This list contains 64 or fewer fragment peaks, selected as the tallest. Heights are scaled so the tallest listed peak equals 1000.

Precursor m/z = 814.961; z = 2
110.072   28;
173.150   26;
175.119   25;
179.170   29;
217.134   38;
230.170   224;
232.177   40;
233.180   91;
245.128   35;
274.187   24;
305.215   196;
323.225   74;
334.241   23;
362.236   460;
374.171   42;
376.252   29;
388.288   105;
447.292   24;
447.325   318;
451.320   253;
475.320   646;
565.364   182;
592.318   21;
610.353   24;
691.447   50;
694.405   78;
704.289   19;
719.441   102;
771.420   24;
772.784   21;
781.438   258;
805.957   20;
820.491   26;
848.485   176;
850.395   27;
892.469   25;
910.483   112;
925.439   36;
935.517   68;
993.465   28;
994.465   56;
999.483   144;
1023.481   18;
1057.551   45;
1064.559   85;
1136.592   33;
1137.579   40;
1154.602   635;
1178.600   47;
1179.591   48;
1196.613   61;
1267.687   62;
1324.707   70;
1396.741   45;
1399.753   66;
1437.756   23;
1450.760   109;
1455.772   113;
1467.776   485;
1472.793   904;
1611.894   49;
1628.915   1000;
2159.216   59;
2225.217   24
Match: (+304.21)-GLPFESENK(+304.21), probability 99%
Intensity explained: 61% | Backbone bonds with an ion: 8 of 8 | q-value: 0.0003 | Precursor neutral mass: 1627.907 Da | Order taken from the database: none
Peak labels: [(217.134, "PF-CO internal"), (245.128, "PF internal"), (305.215, "tag ion"), (334.241, "a1"), (362.236, "b1"), (374.171, "PFE internal"), (447.325, "a2"), (451.320, "y1"), (475.320, "b2"), (565.364, "y2"), (691.447, "a4"), (694.405, "y3"), (704.289, "PFESEN internal"), (719.441, "b4"), (781.438, "y4"), (805.957, "p-H2O++"), (820.491, "a5"), (848.485, "b5"), (892.469, "y5-H2O"), (910.483, "y5"), (935.517, "b6"), (1057.551, "y6"), (1064.559, "b7"), (1136.592, "y7-H2O"), (1137.579, "y7-NH3"), (1154.602, "y7"), (1178.600, "b8"), (1267.687, "y8"), (1628.915, "p")]

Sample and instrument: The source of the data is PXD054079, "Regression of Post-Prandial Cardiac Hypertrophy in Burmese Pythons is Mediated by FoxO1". Sample origin: Python bivittatus. Digestion of the proteins employed trypsin. Run on Q Exactive HF-X. Charge deconvolution was applied to those fragments whose charge was readable.